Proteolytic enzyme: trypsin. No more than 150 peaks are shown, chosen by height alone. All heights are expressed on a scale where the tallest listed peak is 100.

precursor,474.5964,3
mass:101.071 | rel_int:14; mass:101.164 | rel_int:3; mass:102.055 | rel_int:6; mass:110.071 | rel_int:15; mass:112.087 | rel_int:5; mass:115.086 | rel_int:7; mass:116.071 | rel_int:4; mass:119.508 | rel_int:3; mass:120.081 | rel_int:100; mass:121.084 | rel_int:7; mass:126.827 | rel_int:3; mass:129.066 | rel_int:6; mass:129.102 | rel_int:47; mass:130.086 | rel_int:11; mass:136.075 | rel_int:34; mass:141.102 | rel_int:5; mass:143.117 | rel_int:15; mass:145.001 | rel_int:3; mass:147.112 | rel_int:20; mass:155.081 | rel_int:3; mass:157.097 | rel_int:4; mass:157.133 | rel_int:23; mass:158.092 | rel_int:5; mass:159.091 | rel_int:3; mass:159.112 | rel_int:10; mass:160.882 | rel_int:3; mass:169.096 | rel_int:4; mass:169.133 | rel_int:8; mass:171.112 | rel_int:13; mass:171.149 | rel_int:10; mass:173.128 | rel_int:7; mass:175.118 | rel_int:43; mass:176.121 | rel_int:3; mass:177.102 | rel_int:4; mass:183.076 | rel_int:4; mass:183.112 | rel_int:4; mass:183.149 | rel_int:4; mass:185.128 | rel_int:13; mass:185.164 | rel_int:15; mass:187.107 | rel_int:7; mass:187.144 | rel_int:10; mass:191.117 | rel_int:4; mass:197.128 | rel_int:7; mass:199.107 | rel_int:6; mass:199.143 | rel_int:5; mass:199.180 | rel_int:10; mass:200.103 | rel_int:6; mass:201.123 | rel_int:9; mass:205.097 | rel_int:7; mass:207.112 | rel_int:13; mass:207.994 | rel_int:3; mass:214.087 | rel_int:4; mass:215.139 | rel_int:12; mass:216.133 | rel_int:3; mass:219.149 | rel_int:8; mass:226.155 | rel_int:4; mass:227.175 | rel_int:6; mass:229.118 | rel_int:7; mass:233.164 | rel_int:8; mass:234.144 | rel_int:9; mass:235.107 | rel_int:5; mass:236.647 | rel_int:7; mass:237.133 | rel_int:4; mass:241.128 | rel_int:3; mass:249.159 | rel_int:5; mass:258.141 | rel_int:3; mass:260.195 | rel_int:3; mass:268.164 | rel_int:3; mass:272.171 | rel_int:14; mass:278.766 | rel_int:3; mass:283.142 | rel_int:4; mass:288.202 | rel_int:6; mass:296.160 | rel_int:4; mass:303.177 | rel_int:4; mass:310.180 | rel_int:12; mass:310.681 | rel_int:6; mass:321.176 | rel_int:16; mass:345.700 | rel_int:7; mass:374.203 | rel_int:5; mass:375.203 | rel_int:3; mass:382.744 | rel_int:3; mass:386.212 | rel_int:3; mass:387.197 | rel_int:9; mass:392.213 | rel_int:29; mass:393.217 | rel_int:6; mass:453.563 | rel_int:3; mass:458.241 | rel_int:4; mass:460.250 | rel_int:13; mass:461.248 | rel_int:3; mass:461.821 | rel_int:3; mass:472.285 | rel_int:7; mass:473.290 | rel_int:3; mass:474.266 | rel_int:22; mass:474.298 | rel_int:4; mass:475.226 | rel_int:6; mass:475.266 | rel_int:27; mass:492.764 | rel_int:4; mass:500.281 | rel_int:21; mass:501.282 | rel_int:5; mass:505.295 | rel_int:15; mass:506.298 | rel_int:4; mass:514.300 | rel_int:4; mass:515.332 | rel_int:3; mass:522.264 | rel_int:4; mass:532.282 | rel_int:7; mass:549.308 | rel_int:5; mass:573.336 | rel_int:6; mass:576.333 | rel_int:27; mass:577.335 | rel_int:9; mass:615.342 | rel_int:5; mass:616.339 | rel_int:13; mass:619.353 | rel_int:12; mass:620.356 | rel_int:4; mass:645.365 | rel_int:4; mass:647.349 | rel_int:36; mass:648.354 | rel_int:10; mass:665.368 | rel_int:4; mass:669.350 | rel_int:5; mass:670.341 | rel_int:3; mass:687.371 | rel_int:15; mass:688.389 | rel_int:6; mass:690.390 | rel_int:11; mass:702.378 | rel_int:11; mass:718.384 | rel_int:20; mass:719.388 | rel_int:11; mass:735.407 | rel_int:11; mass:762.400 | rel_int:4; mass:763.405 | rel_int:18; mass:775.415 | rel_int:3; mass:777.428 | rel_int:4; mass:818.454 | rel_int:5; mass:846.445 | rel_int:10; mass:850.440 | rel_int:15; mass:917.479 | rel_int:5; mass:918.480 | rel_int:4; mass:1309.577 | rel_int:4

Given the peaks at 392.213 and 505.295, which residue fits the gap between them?
Delta = 113.082; match: leucine or isoleucine (L/I) (residue mass 113.084).

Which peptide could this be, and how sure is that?
TRELFAQAIASSK
Confidence: 0.99

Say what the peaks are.
101.071: Imm-Q, 102.055: Imm-E, 112.087: Imm-R-17, 120.081: Imm-F, 121.084: Imm-F 13C, 129.102: y1-18, 130.086: y1-17, 147.112: y1, 216.133: y2-18, 234.144: y2, 241.128: b2-17, 321.176: y3, 374.203: y4-18, 387.197: b3, 392.213: y4, 393.217: y4 13C, 460.250: LFAQ internal, 472.285: a4, 473.290: a4 13C, 500.281: b4, 501.282: b4 13C, 505.295: y5, 506.298: y5 13C, 576.333: y6, 577.335: y6 13C, 619.353: a5, 620.356: a5 13C, 647.349: b5, 648.354: b5 13C, 687.371: y7-17, 690.390: a6, 718.384: b6, 719.388: b6 13C, 818.454: a7, 846.445: b7, 917.479: b8, 918.480: b8 13C